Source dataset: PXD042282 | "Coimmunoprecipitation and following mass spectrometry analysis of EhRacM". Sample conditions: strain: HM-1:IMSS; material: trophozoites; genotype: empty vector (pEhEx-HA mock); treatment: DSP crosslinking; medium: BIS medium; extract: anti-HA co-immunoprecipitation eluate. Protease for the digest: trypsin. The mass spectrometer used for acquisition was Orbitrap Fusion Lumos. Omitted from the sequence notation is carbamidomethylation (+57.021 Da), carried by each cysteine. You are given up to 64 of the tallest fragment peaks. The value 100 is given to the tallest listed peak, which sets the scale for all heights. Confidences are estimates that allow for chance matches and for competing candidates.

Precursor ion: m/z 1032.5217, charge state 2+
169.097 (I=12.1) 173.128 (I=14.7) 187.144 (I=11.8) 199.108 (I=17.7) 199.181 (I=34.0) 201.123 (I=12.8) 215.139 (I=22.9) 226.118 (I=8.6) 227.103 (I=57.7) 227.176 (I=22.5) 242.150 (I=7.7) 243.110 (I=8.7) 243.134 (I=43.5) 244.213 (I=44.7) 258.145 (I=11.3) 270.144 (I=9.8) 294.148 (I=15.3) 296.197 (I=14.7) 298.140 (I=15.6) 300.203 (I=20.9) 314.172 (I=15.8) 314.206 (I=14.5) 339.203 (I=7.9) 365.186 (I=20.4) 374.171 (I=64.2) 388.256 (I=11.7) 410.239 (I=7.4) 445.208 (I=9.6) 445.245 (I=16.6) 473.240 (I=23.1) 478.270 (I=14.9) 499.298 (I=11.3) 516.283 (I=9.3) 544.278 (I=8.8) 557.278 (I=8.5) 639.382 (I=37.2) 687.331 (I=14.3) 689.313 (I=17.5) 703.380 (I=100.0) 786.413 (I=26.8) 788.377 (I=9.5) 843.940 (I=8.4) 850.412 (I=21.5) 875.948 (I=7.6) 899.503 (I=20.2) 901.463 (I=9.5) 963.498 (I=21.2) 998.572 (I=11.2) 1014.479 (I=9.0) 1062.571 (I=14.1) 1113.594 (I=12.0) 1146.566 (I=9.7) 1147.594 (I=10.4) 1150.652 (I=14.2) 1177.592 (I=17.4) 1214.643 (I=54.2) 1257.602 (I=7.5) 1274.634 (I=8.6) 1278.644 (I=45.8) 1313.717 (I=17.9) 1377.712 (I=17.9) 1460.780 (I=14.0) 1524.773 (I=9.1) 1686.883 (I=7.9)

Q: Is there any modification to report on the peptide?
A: Yes, it bears oxidation on M12 and oxidation on M17.

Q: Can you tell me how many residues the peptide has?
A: 18 residues long.

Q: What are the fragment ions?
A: 215.139 = a2; 243.134 = b2; 294.148 = y2; 298.140 = internal EAP; 314.172 = b3; 339.203 = internal PQL; 365.186 = y3; 374.171 = internal PEF; 410.239 = internal PQLA; 445.208 = internal APEF; 473.240 = internal PEFV; 478.270 = y4; 557.278 = internal PQLAM(ox); 639.382 = y6-CH4SO; 687.331 = b6; 689.313 = internal PEFVTD; 703.380 = y6; 786.413 = b7; 843.940 = y15-CH4SO 2+; 850.412 = y7; 875.948 = y15 2+; 899.503 = y8-CH4SO; 963.498 = y8; 998.572 = y9-CH4SO; 1062.571 = y9; 1113.594 = y10-CH4SO; 1177.592 = y10; 1214.643 = b11; 1278.644 = y11; 1313.717 = y12-CH4SO; 1377.712 = y12; 1460.780 = y13-CH4SO; 1524.773 = y13; 1686.883 = y15-CH4SO

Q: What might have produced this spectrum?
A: IEAPEFVTDVLM(ox)PQLAM(ox)K
Est. probability: 0.99

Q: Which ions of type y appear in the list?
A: y2, y3, y4, y6, y7, y8, y9, y10, y11, y12, y13 and y15.

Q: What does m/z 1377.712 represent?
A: At m/z 1377.712: y12, corresponding to the last 12 residues (VTDVLMPQLAMK), charge 1+.